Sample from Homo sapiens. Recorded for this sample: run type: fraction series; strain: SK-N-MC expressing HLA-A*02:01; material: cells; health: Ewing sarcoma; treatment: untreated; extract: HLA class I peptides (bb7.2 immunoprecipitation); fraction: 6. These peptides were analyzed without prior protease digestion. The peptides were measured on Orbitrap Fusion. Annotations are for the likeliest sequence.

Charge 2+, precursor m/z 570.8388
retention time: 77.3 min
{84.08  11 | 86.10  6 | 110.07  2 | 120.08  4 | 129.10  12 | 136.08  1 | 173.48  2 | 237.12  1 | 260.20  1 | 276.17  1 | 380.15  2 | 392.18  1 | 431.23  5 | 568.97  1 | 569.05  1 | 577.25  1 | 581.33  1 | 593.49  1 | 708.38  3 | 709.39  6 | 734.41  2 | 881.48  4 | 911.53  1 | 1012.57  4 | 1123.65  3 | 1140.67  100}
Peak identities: 260.20 = y2+ | 911.53 = y7+ | 1012.57 = y8+ | 734.41 = b6+ | 881.48 = b7+ | 1140.67 = prec+ | 84.08 = immonium K-NH3 | 86.10 = immonium L/I | 120.08 = immonium F | 136.08 = immonium Y
Best hit: KTYDLLFKL
Certainty: strong
Chemical formula: C56H89N11O14
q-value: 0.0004
Protein: Ras-related protein Rab-10 (RAB10, P61026)
Position in protein: 4-12
Species: Homo sapiens
Precursor neutral mass: 1139.663 Da